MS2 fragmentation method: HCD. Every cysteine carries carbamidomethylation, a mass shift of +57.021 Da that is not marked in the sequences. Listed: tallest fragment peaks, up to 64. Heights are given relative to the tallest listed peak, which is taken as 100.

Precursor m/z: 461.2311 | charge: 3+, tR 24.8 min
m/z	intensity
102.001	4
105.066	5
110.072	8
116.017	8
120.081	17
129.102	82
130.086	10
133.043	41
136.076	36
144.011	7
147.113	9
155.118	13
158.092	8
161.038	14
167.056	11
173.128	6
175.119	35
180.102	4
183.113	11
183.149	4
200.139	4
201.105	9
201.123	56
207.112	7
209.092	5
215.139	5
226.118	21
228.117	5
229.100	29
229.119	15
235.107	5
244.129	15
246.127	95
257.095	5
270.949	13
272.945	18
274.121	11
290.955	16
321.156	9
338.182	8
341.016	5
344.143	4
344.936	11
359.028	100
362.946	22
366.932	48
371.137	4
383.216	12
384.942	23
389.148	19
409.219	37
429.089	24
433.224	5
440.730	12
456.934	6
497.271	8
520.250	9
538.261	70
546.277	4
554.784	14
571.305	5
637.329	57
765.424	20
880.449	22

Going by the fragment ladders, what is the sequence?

Charge 3+ and m/z 461.2311 put the neutral mass of the precursor at 1380.671 Da.

y ladder, starting at 19.018 for water plus a proton, read from the C-terminus:
y1 175.119: +156.101 = R
y2 338.182: +163.063 = Y
y3 409.219: +71.037 = A
y4 538.261: +129.042 = E
y5 637.329: +99.068 = V
y6 765.424: +128.095 = K
y7 880.449: +115.025 = D
What is left from the last y ion to MH+: 501.23 = a stretch of undetermined residues

b fragments, read from the N-terminus, starting with one proton (1.007):
b2 274.121: +273.114 = a gap that may be C(+57.02) + L/I, or S + W (this step gives no order)
b3 389.148: +115.027 = D

Given the precursor mass, the b ion at 389.148 and the y ion at 880.449 break bonds that are 113.09 apart: L/I

Together the steps give <273.114>DLDKVEAYR, with each open stretch written as its mass. Each L may be isoleucine.

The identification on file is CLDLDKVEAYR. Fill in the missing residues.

273.114 Da is C(+57.02)L, whose residues add up to 273.115.
Peptide mass: 1380.671 Da (calculated).

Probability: 0.99
Annotated peaks: a1 = 133.04 | imm. Y = 136.08 | y1-NH3 = 158.09 | y1 = 175.12 | internal-LD-CO = 201.12 | internal-AY-CO = 207.11 | internal-LD = 229.12 | internal-AY = 235.11 | internal-DK = 244.13 | a2 = 246.13 | b2 = 274.12 | y2-NH3 = 321.16 | y2 = 338.18 | internal-DLD = 344.14 | b3-H2O = 371.14 | y6++ = 383.22 | b3 = 389.15 | y3 = 409.22 | y7++ = 440.73 | y8++ = 497.27 | y4-H2O = 520.25 | y4 = 538.26 | y9-NH3++ = 546.28 | y9++ = 554.78 | y5 = 637.33 | y6 = 765.42 | y7 = 880.45